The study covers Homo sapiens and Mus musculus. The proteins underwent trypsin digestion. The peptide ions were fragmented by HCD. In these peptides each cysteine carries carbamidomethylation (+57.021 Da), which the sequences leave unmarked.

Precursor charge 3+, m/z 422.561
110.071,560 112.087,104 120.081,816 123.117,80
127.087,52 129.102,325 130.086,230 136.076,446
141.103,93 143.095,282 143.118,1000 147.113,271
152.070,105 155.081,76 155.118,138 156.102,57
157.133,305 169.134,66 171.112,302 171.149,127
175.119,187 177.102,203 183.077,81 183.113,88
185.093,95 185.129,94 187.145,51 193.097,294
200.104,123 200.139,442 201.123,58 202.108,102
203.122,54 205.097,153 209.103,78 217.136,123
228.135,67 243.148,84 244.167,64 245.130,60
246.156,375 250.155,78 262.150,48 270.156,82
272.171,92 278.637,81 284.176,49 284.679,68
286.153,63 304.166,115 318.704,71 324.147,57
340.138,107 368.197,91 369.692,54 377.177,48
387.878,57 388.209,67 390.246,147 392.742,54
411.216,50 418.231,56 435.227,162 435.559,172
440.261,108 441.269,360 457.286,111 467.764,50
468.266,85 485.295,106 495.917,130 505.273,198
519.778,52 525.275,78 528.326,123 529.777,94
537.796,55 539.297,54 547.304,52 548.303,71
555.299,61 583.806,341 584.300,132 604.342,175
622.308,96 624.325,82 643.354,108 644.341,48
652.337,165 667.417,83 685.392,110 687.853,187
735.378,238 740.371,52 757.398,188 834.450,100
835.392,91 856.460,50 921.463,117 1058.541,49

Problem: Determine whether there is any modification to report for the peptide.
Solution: No reportable modification.

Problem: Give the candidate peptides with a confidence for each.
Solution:
  NIGFVMVDSRK: very strong

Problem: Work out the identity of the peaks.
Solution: 112.087 imm R-NH3; 120.081 imm F; 129.102 y1-H2O; 130.086 y1-NH3; 147.113 y1; 200.139 a2; 228.135 b2; 368.197 y6++; 390.246 y3; 505.273 y4; 519.778 y9++; 604.342 y5; 735.378 y6; 834.450 y7

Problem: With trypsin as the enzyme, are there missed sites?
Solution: The chain stayed uncut after R10, which makes 1.

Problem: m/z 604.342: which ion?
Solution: That peak, m/z 604.342, is y5: the last 5 residues (VDSRK), charge 1+.

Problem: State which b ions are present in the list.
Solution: b2.

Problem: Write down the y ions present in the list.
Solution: y1, y3, y4, y5, y6, y7 and y9.